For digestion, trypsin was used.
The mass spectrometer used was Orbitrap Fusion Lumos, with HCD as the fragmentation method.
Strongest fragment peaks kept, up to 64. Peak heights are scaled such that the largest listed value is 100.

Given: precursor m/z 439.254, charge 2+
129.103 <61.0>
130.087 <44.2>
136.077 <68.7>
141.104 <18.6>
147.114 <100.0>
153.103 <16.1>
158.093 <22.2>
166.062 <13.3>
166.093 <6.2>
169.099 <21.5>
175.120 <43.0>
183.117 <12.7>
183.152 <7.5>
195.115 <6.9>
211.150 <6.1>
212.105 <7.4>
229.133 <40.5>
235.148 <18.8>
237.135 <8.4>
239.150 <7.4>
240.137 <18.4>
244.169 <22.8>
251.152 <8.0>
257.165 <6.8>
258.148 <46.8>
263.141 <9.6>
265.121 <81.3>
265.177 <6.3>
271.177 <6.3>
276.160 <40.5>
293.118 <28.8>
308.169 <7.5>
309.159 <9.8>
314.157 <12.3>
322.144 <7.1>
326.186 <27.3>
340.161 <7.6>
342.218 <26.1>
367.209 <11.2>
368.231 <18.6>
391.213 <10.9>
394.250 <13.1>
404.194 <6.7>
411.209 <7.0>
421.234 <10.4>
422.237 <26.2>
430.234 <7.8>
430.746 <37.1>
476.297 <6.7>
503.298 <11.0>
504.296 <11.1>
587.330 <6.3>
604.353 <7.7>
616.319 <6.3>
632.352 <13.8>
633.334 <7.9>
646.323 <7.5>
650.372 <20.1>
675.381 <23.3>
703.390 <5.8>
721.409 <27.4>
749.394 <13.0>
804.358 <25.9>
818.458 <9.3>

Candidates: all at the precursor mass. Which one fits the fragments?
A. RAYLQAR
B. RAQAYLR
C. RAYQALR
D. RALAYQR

RAYLQAR, choice A. In terms of matched b and y ions, the counts are 7 for A, 4 for B, 5 for C and 4 for D.

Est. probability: 0.99
Interpreted peaks: 175.12 -> y1; 650.37 -> y5; 721.41 -> y6; 391.21 -> b3; 504.30 -> b4; 632.35 -> b5; 703.39 -> b6; 158.09 -> y1-NH3; 229.13 -> y2-NH3; 633.33 -> y5-NH3; 308.17 -> b5-NH3(2+); 430.75 -> prec-NH3(2+); 136.08 -> imm Y